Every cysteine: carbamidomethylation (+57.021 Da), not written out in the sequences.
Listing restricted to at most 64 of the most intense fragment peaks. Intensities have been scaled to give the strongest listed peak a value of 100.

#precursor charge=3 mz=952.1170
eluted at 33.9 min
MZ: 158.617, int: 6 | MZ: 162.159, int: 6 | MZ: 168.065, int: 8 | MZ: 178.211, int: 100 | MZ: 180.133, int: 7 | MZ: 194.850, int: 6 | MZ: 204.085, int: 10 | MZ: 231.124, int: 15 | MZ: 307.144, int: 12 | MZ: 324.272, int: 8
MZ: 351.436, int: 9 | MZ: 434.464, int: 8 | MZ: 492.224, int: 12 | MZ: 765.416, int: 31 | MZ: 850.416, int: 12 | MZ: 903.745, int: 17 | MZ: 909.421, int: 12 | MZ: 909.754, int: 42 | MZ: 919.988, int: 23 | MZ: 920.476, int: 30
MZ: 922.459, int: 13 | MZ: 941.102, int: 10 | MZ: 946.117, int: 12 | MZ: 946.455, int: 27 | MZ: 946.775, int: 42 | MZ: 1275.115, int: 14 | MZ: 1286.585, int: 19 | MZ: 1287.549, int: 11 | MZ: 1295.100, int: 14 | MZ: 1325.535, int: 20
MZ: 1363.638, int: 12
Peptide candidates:
1. KHW(diox)NECEPPDSRRPSEIVIGQCK: unlikely
Peak identities:
765.42 → y13^2+
946.46 → prec-17^3+
919.99 → y16^2+
1325.54 → b10
1286.59 → y21-17^2+
1295.10 → y21^2+
1363.64 → y22^2+
946.12 → prec-18^3+
307.14 → y2
909.42 → y22^3+
492.22 → y4

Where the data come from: The specimen is from Macaca mulatta. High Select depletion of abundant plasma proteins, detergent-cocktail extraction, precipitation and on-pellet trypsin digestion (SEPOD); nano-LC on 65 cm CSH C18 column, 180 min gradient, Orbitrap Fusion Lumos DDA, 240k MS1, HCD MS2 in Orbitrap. The sample: material: depleted plasma; health: cortical injury of primary motor cortex; time: 14 days after injury (before second infusion). Protease used: trypsin. Mass spectrometer: Orbitrap Fusion Lumos. Fragmentation method: HCD.